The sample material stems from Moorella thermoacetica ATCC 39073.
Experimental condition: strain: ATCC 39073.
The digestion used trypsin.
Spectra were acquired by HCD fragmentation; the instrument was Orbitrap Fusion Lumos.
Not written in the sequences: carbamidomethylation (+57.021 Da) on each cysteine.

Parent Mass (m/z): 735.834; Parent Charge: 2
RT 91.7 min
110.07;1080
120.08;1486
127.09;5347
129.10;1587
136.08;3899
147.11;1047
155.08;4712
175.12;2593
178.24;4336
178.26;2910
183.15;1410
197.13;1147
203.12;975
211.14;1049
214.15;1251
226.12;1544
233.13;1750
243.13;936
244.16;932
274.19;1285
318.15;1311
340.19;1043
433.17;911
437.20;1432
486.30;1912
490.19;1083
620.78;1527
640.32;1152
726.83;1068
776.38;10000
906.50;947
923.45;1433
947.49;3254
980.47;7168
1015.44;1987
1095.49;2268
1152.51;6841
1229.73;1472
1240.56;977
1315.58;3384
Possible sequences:
* MVPQMADMLFCK [good]
Chemical formula: C63H103N15O17S4
Bond coverage: 3 of 11
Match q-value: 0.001
Precursor neutral mass: 1469.653 Da
Order not fixed by the main ion series: M1-V2, P3-Q4, M5-C11
Assignments: 120.08 (immonium F); 129.10 (y1-H2O); 147.11 (y1); 203.12 (a2); 620.78 (y10++); 726.83 (prec-H2O++); 1015.44 (y8); 1240.56 (y10)